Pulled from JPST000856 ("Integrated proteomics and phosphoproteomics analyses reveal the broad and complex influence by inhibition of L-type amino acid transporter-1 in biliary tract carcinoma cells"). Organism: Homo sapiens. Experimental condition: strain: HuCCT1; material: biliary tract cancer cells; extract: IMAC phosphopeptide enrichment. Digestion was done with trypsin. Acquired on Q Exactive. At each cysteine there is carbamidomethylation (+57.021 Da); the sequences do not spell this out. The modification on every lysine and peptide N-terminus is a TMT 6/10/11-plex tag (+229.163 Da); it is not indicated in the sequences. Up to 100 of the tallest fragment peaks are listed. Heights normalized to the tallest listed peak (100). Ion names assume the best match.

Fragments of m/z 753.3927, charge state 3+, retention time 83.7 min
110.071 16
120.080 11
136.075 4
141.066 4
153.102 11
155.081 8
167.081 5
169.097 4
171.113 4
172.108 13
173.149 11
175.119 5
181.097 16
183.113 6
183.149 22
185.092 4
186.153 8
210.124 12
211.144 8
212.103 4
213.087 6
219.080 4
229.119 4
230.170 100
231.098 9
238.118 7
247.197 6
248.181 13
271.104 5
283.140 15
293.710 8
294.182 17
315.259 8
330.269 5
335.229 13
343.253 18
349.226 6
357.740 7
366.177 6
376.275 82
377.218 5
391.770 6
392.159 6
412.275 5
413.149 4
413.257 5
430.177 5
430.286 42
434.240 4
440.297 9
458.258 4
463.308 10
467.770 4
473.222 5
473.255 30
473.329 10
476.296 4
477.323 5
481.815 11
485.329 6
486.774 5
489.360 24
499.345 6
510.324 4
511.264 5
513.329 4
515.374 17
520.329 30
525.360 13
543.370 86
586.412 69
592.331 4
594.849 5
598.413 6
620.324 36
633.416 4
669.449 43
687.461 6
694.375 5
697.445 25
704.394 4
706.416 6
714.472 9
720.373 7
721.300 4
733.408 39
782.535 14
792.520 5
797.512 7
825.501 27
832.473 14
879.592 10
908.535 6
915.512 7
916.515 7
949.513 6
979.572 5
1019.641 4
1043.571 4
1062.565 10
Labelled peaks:
155.081: int(PG)
183.149: int(LP-CO)
211.144: int(LP)
219.080: int(M[+15.9949]A)
230.170: whole tag
283.140: int(PGQ)
293.710: y_3++
315.259: a_1
335.229: y_4-H3PO4++
343.253: b_1
376.275: y_1
391.770: y_5-H3PO4++
392.159: int(T[+79.9663]PI)
412.275: b_2-H2O
430.177: int(PGQM[+15.9949])
430.286: b_2
440.297: y_6-H3PO4++
489.360: y_2
515.374: a_3
525.360: b_3-H2O
543.370: b_3
586.412: y_3
669.449: y_4-H3PO4
697.445: b_5
782.535: y_5-H3PO4
797.512: a_6
825.501: b_6
879.592: y_6-H3PO4
908.535: b_7-CH4SO
979.572: b_8-CH4SO
1043.571: b_8
Proposed sequence: ISLPGQM[+15.9949]AGT[+79.9663]PIT[+79.9663]PLK - 0.99
Modifications: oxidation on M7, phosphorylation on T10 and phosphorylation on T13
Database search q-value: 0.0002
Protein match: Golgi reassembly-stacking protein 2 (GORASP2, Q9H8Y8)
Location: 213-228
Protein's organism: Homo sapiens
Order not shown by the fragments: P4-G5, M7-A8, G9-T13